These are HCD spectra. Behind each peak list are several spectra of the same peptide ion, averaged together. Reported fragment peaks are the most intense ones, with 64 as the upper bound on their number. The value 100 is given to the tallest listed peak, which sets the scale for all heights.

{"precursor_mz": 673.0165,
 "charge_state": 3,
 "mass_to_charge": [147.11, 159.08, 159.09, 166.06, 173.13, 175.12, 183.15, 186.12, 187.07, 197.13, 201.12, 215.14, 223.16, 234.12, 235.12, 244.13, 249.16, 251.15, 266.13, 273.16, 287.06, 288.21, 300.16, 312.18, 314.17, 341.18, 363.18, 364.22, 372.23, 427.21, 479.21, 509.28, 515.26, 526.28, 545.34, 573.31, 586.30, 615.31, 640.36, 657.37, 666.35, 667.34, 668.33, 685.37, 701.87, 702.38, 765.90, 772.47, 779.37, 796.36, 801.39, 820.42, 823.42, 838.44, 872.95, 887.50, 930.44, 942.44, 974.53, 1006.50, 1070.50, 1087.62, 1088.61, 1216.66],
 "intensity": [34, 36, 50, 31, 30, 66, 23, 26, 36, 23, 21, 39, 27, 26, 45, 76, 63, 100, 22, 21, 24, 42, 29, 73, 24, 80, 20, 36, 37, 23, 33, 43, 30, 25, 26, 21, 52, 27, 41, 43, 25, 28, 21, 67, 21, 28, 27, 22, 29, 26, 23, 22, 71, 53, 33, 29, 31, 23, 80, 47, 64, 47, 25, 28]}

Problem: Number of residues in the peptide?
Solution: 18 amino acid residues.

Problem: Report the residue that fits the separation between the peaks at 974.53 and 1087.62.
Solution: Measured gap 113.09 versus residue mass 113.08: a match to leucine or isoleucine (L/I).

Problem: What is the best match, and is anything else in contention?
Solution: SGKVDGAWELSDNLKELR
Certainty: 99%
Close rivals: none found

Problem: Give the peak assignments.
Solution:
m/z 159.09: W immonium
m/z 175.12: y1
m/z 244.13: b5++
m/z 273.16: b3
m/z 288.21: y2
m/z 372.23: b4
m/z 545.34: y4
m/z 615.31: b7
m/z 667.34: precursor-NH3+++
m/z 701.87: y11++
m/z 702.38: y11++ isotope
m/z 765.90: y13++
m/z 772.47: y6
m/z 801.39: b8
m/z 823.42: y14++
m/z 872.95: y15++
m/z 887.50: y7
m/z 930.44: b9
m/z 974.53: y8
m/z 1087.62: y9
m/z 1088.61: y9 isotope
m/z 1216.66: y10

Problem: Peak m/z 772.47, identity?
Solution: mz=772.47; ion=y6; description=the last 6 residues (NLKELR), charge 1+